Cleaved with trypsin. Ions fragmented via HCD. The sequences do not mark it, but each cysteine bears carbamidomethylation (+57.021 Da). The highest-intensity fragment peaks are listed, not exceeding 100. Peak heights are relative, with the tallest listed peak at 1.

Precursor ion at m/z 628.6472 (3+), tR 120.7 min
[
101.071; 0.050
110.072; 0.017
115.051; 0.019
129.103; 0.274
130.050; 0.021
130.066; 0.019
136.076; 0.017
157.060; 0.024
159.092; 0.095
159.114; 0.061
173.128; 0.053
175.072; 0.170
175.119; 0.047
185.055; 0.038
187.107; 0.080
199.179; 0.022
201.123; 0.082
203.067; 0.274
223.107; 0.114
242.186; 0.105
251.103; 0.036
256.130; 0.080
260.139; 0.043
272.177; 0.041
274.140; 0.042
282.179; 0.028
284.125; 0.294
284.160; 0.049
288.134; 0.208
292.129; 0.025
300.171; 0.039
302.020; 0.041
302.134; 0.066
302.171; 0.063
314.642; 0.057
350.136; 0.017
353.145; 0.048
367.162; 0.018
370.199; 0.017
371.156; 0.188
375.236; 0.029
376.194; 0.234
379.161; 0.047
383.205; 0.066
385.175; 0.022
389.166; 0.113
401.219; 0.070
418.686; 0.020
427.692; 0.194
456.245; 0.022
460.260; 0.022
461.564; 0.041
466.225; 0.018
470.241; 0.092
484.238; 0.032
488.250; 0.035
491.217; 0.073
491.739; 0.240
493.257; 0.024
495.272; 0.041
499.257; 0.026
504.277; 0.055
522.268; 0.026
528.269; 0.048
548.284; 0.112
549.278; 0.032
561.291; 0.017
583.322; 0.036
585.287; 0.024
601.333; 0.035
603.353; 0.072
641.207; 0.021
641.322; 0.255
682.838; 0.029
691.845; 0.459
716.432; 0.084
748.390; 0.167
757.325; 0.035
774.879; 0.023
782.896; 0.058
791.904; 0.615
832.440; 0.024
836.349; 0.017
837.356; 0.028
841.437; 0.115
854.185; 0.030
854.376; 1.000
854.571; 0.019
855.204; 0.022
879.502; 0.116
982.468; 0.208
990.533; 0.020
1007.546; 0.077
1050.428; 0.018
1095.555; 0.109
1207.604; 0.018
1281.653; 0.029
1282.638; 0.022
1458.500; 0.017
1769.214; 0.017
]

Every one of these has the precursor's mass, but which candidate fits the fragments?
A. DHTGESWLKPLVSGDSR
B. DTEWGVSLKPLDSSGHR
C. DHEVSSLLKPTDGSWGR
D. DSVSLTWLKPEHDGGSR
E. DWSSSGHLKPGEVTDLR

The answer is D.

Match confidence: almost certain
Explained peaks: 110.07 [imm(H)] | 115.05 [int(GG)] | 159.09 [imm(W)] | 159.11 [int(SV-CO)] | 173.13 [int(SL-CO)] | 175.07 [a2] | 175.12 [y1] | 185.06 [b2-H2O] | 187.11 [int(SV)] | 201.12 [int(SL)] | 203.07 [b2] | 242.19 [int(LK)] | 260.14 [int(TW-CO)] | 272.18 [int(WL-CO)] | 274.14 [a3] | 284.13 [b3-H2O] | 284.16 [int(SLT-H2O)] | 288.13 [int(TW)] | 300.17 [int(WL)] | 302.13 [b3] | 302.17 [int(SLT)] | 314.64 [y6++] | 371.16 [b4-H2O] | 376.19 [y4] | 379.16 [y7++] | 383.21 [int(LTW-H2O)] | 389.17 [b4] | 401.22 [int(LTW)] | 418.69 [y8-H2O++] | 427.69 [y8++] | 484.24 [b5-H2O] | 488.25 [int(SLTW)] | 491.22 [y5] | 491.74 [y9++] | 528.27 [y14+++] | 548.28 [y10++] | 561.29 [y15+++] | 585.29 [b6-H2O] | 641.32 [y11++] | 682.84 [y12-H2O++] | 691.85 [y12++] | 748.39 [y13++] | 757.33 [y7] | 774.88 [b14-NH3++] | 782.90 [y14-H2O++] | 791.90 [y14++] | 832.44 [y15-H2O++] | 837.36 [y8-NH3] | 841.44 [y15++] | 854.38 [y8] | 982.47 [y9] | 1095.56 [y10]